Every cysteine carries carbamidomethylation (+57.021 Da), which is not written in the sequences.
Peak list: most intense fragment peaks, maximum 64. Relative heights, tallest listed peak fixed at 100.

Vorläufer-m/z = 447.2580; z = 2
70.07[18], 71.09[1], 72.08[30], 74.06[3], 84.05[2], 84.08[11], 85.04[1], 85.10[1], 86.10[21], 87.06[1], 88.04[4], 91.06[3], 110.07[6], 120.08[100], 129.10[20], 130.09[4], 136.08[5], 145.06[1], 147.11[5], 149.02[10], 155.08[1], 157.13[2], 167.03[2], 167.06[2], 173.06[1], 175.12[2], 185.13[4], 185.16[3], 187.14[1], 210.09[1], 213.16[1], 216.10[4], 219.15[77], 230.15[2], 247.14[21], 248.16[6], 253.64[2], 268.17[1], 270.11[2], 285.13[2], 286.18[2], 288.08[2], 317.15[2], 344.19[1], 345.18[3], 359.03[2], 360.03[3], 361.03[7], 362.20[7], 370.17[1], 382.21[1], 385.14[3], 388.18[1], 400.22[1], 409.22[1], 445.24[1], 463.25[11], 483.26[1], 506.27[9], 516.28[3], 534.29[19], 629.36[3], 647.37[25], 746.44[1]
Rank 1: FVIATNTK
Confidence: 0.99
Mods: none
Molecular formula: C41H68N10O12
Backbone bonds with an ion: 7 of 7
Protein match: Large ribosomal subunit protein eL6 (A0A8C4E4Z1)
Position in protein: 155-162
Measured neutral mass: 892.501 Da
Fragment ions:
mz,ion
120.08,Imm-F
219.15,a2
72.08,Imm-V
647.37,y6
247.14,b2
86.10,Imm-L/I
129.10,y1-H2O
534.29,y5
463.25,y4
84.08,Imm-K-NH3
362.20,y3
248.16,y2
147.11,y1
216.10,TN internal
130.09,y1-NH3
185.13,IA internal
516.28,y5-H2O
74.06,Imm-T
345.18,y3-NH3
629.36,y6-H2O
185.16,VI-CO internal
157.13,IA-CO internal
230.15,y2-H2O
317.15,TNT internal
286.18,IAT internal
445.24,y4-H2O
746.44,y7
388.18,ATNT internal
213.16,VI internal
400.22,IATN internal
87.06,Imm-N
344.19,y3-H2O
268.17,IAT-H2O internal

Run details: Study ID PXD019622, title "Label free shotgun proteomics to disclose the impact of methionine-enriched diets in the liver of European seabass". Sample origin: Dicentrarchus labrax. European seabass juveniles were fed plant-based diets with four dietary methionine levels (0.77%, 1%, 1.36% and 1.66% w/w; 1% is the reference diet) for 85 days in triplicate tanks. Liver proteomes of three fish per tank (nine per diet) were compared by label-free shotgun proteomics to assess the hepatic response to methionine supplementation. Sample details: material: liver; time: 85 days of feeding. Digestion enzyme: trypsin. Instrument used: Q Exactive.